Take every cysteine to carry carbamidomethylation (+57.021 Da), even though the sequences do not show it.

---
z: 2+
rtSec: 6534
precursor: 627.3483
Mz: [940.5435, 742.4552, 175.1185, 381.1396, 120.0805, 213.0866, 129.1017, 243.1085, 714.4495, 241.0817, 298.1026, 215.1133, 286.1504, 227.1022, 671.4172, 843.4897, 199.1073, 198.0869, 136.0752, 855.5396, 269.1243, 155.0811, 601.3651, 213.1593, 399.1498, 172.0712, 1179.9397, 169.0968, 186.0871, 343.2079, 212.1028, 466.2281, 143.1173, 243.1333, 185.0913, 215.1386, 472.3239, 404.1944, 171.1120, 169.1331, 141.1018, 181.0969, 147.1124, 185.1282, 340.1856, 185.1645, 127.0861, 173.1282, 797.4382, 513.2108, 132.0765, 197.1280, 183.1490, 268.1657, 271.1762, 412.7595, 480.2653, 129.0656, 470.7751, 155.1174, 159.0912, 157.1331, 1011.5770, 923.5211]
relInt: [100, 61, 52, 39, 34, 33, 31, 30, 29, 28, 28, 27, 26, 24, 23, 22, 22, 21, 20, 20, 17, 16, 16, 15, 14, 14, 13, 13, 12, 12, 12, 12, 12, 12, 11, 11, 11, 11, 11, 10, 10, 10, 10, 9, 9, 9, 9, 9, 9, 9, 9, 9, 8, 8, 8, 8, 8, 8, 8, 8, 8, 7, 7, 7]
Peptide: AGGGAPEIELALR
Est. probability: 99%
Other possibilities: none close
Modifications: none | Calculated monoisotopic mass: 1252.6776 Da | Error: +3.6 ppm | Bonds covered: 9 of 12 | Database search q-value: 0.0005 | Protein: T-complex protein 1 subunit delta (CCT4, P50991) | Residues: 423-435 | Taxon: Homo sapiens | Precursor neutral mass: 1252.682 Da | Peptide ends: one end was not made by the enzyme | Residues the ladder does not order: A1-G2, L10-L12
What each peak is:
ion	m/z
y1+	175.1185
y4+	472.3239
y5+	601.3651
y6+	714.4495
y7+	843.4897
y8+	940.5435
y8++	470.7751
y9+	1011.5770
b2+	129.0656
b3+	186.0871
b4+	243.1085
y2-NH3+	271.1762
y8-NH3+	923.5211
a4+	215.1133
int(GGG)	172.0712
int(PEI)	340.1856

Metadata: Sample: Homo sapiens. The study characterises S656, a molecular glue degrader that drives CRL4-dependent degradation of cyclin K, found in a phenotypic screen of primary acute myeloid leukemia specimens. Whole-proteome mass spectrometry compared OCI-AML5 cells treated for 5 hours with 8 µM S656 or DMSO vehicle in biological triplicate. Sample details: strain: OCI-AML5; material: cells. Cleaved with trypsin. Run on Q Exactive HF, fragmented with HCD.